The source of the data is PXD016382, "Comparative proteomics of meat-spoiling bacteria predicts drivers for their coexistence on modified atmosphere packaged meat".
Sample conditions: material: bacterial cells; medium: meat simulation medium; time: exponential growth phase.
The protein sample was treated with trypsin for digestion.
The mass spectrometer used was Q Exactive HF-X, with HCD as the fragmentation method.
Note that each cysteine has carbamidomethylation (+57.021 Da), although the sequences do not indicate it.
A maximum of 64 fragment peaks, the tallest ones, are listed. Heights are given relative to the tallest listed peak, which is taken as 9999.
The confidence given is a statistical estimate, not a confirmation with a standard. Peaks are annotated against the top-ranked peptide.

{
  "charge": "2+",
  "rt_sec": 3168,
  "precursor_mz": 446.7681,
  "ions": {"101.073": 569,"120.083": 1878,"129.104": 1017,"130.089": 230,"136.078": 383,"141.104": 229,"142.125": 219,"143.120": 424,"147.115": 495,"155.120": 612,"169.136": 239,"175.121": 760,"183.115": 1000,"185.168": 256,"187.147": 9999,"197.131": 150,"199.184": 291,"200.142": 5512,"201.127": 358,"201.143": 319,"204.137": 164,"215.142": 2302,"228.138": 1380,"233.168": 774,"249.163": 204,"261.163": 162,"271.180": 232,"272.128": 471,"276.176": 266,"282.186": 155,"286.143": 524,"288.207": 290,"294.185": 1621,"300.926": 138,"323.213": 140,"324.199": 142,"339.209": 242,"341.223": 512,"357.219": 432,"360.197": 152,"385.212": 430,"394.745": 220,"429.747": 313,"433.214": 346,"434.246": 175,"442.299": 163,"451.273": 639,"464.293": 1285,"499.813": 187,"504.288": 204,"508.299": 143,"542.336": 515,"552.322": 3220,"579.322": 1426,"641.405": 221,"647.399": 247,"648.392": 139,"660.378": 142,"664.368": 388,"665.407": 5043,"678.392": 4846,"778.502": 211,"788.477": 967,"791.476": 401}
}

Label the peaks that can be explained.
147.115 y1 | 294.185 y2 | 464.293 y4 | 579.322 y5 | 678.392 y6 | 791.476 y7 | 215.142 b2 | 129.104 y1-18 | 130.089 y1-17 | 276.176 y2-18 | 197.131 b2-18 | 187.147 a2 | 233.168 int(LF-28) | 261.163 int(LF) | 272.128 int(VN(deam)G) | 286.143 int(N(deam)GL) | 385.212 int(LVN(deam)G) | 433.214 int(N(deam)GLF) | 120.083 immonium F

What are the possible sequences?
1. TLVN(deam)GLFK: very high